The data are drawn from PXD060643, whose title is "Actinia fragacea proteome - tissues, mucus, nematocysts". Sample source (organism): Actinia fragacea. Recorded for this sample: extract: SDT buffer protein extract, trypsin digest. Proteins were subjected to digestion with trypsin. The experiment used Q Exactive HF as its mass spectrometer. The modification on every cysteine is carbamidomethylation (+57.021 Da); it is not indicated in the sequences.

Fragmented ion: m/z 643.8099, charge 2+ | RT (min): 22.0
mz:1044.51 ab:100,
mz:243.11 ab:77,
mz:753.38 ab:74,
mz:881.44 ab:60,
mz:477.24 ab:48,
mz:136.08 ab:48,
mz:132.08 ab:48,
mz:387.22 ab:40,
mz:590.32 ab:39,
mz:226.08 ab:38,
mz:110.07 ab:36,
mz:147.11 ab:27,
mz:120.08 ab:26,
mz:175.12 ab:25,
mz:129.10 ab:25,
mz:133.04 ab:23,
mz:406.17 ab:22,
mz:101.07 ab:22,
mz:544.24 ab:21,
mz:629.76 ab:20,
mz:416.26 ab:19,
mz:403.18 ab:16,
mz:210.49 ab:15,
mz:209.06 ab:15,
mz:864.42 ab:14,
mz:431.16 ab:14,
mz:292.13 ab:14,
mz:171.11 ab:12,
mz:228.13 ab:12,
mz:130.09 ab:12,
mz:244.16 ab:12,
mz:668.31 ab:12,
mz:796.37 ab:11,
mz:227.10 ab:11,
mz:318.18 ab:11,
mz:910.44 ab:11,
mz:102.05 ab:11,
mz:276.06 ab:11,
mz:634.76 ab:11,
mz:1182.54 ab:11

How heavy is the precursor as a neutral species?
That works out to 1285.605 Da: (m/z − 1.00728) × 2.

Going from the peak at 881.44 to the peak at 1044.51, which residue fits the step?
Gap 163.07: tyrosine (Y), residue mass 163.06.

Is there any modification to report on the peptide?
Modifications to report: none.

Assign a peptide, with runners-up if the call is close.
NQYQYISQSR, 99%

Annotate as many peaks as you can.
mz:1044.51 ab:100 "y8+",
mz:243.11 ab:77 "b2+",
mz:753.38 ab:74 "y6+",
mz:881.44 ab:60 "y7+",
mz:477.24 ab:48 "y4+",
mz:136.08 ab:48 "immonium Y",
mz:132.08 ab:48 "unassigned",
mz:387.22 ab:40 "unassigned",
mz:590.32 ab:39 "y5+",
mz:226.08 ab:38 "b2-NH3+",
mz:110.07 ab:36 "unassigned",
mz:147.11 ab:27 "unassigned",
mz:120.08 ab:26 "unassigned",
mz:175.12 ab:25 "y1+",
mz:129.10 ab:25 "unassigned",
mz:133.04 ab:23 "unassigned",
mz:406.17 ab:22 "b3+",
mz:101.07 ab:22 "immonium Q",
mz:544.24 ab:21 "unassigned",
mz:629.76 ab:20 "unassigned",
mz:416.26 ab:19 "unassigned",
mz:403.18 ab:16 "unassigned",
mz:210.49 ab:15 "unassigned",
mz:209.06 ab:15 "unassigned",
mz:864.42 ab:14 "y7-NH3+",
mz:431.16 ab:14 "unassigned",
mz:292.13 ab:14 "QY internal",
mz:171.11 ab:12 "unassigned",
mz:228.13 ab:12 "unassigned",
mz:130.09 ab:12 "unassigned",
mz:244.16 ab:12 "unassigned",
mz:668.31 ab:12 "unassigned",
mz:796.37 ab:11 "unassigned",
mz:227.10 ab:11 "unassigned",
mz:318.18 ab:11 "unassigned",
mz:910.44 ab:11 "unassigned",
mz:102.05 ab:11 "unassigned",
mz:276.06 ab:11 "unassigned",
mz:634.76 ab:11 "unassigned",
mz:1182.54 ab:11 "unassigned"

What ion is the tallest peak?
What appears at m/z 1044.51 is y8+, namely the last 8 residues (YQYISQSR), charge 1+.

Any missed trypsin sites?
Missed sites: 0.

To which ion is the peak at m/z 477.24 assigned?
m/z 477.24 is labelled y4+, which refers to the last 4 residues (SQSR), charge 1+.

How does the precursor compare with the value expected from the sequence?
From the calculated m/z, 643.8098, an error of +0.1 ppm follows.